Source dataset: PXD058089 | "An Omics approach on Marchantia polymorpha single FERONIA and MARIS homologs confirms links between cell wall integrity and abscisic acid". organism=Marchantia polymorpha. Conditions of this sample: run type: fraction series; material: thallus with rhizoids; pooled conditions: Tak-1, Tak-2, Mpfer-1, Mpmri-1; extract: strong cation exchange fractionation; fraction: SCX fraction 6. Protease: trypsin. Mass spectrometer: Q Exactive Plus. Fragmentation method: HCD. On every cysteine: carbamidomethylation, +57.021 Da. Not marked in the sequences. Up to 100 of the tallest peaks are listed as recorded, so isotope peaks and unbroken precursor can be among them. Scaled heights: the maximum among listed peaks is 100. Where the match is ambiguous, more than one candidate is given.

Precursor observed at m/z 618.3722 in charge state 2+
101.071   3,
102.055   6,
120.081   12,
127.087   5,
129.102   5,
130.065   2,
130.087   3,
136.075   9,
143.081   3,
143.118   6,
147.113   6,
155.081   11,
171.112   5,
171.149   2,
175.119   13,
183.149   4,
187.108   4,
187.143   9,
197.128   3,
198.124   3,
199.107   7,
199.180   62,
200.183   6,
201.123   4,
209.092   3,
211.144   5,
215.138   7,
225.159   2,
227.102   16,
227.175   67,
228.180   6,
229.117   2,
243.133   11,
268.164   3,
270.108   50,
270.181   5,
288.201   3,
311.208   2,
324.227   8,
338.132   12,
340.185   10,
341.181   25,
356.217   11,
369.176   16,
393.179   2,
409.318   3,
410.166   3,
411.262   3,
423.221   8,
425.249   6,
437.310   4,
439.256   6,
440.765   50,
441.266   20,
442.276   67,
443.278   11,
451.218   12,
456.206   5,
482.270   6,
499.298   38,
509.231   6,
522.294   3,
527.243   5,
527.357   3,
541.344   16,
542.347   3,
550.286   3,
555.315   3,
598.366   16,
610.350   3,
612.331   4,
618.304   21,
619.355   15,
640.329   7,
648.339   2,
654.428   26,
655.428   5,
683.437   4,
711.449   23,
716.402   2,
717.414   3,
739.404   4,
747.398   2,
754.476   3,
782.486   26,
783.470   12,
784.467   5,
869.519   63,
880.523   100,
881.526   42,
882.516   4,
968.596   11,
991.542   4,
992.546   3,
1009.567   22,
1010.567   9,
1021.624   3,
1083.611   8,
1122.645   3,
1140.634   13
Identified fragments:
ion	m/z
y1+ +R	175.12
y2+ +L	288.20
y4+ +PG	442.28
y5+ +V	541.34
y6+ +L	654.43
y7+ +E	783.47
y8+ +P	880.52
y8++	440.77
y9+ +E	1009.57
y10+ +L	1122.65
b2+ +IL	227.18
b3+ +E	356.22
y4-NH3+	425.25
a2+	199.18
internal-PG-CO	127.09
internal-GL-CO	143.12
internal-PG	155.08
internal-GL	171.11
internal-VP	197.13
internal-EP-CO	199.11
internal-EP-H2O	209.09
internal-LE-CO	215.14
internal-EP	227.10
internal-LE	243.13
internal-PGL	268.16
internal-LEP	340.19
internal-PELV	439.26
immonium E	102.06
a2+ 13C	200.18
b2+ 13C	228.18
y8++ 13C	441.27
y4+ 13C	443.28
y5+ 13C	542.35
y6+ 13C	655.43
y7+ 13C	784.47
y8+ 13C	881.53
y9+ 13C	1010.57
Proposed sequence: ILEPELVPGLR 0.99
PTMs: none
Formula: C57H98N14O16
Theoretical neutral mass: 1234.7285 Da
Mass error: +1.1 ppm
Intensity explained: 55%
Measured neutral mass: 1234.730 Da
Order not shown by the fragments: P8-G9